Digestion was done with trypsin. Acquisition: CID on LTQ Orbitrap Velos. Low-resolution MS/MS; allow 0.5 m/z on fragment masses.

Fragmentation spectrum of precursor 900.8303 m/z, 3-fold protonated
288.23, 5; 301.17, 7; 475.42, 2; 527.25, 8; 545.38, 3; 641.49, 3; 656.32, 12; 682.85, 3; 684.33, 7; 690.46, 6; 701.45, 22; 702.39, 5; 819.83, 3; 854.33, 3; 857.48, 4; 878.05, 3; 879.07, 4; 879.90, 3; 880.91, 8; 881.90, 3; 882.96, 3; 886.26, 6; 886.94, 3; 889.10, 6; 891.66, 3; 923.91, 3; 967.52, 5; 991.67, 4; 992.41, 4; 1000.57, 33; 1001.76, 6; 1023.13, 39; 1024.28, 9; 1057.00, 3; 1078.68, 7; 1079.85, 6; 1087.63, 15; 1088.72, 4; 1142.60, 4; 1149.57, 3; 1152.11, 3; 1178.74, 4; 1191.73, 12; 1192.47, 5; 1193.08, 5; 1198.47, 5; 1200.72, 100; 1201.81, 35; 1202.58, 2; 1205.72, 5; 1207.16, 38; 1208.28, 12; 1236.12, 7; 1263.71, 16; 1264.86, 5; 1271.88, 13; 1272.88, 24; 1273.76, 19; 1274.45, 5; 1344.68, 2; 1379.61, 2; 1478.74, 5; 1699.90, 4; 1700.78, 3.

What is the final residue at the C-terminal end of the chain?
R = arginine.

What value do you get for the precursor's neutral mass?
2699.469 Da. Working: subtract the proton mass 1.00728 from the m/z, then multiply by 3.

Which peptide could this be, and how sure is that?
(tmt)-APEEPTIQANVVGIHVDRQELR, high, 99%

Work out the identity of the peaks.
  288.23 y_2
  301.17 b_1
  527.25 b_3 or y_4-H2O
  545.38 y_4
  656.32 b_4
  684.33 y_5-NH3
  690.46 b_11^2+
  701.45 y_5
  702.39 y_5 isotope
  854.33 b_6
  923.91 y_16^2+
  967.52 b_7
  1000.57 b_17^2+
  1023.13 y_18^2+
  1087.63 y_19^2+
  1142.60 b_19^2+
  1149.57 b_9-NH3
  1152.11 y_20^2+
  1191.73 y_21-H2O^2+
  1200.72 y_21^2+
  1207.16 b_20^2+
  1263.71 b_21^2+ or b_10-NH3
  1379.61 b_11
  1478.74 b_12

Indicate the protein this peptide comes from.
Cell surface glycoprotein MUC18 (Mcam, Q8R2Y2), residues 137 to 158.

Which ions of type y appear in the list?
y2, y4, y5, y16, y18, y19, y20 and y21.